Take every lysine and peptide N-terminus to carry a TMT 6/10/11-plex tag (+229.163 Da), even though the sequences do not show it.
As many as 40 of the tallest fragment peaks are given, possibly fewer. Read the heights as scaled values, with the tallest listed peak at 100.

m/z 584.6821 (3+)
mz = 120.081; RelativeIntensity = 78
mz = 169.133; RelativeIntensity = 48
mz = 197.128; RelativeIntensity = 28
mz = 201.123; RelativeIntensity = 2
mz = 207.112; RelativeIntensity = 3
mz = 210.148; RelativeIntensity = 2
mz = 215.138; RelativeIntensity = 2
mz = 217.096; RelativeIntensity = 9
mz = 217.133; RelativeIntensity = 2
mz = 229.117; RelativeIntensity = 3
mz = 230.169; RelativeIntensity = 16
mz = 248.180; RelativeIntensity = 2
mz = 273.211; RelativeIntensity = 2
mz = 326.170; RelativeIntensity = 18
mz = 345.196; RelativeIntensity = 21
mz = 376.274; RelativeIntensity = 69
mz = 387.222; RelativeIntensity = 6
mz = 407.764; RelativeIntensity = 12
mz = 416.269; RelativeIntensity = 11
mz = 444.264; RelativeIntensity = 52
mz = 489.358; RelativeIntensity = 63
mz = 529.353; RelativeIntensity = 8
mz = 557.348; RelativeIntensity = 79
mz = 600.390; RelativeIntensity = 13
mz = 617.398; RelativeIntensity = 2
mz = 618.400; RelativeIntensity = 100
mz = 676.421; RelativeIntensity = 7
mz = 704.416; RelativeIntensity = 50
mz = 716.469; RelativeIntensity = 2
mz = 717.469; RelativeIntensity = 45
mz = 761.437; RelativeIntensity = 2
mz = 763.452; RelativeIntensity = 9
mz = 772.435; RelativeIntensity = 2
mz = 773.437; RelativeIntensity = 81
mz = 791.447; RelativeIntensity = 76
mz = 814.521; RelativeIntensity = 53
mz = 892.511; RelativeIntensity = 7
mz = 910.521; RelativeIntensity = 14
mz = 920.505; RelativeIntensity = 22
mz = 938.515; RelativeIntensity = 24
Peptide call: DVIFSFPVEIK, probability 99%
Elemental formula: C79[13C]8H136N14[15N]2O21; Calculated monoisotopic mass: 1751.0275 Da; Share of listed intensity explained: 96%; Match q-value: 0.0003; Organism: Drosophila melanogaster; Observed mass: 1751.024 Da; Order not shown by the fragments: none
Marked peaks: 120.081 [Imm-F], 169.133 [internal-PV-CO], 197.128 [internal-PV], 201.123 [internal-VE-CO], 229.117 [internal-VE], 230.169 [tag ion], 326.170 [internal-PVE], 345.196 [b1], 376.274 [y1], 407.764 [y5^2+], 416.269 [a2], 444.264 [b2], 489.358 [y2], 529.353 [a3], 557.348 [b3], 600.390 [y3-H2O], 618.400 [y3], 676.421 [a4], 704.416 [b4], 717.469 [y4], 763.452 [a5], 773.437 [b5-H2O], 791.447 [b5], 814.521 [y5], 910.521 [a6], 920.505 [b6-H2O], 938.515 [b6]

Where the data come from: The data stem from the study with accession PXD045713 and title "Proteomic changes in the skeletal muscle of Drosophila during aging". Organism of origin: Drosophila melanogaster. The sample: run type: fraction series; strain: w1118; material: thorax (skeletal muscle), male; mixed conditions: age 1 week and 8 weeks; fraction: 4. Digestion enzyme: trypsin. Setup: Orbitrap Fusion, HCD.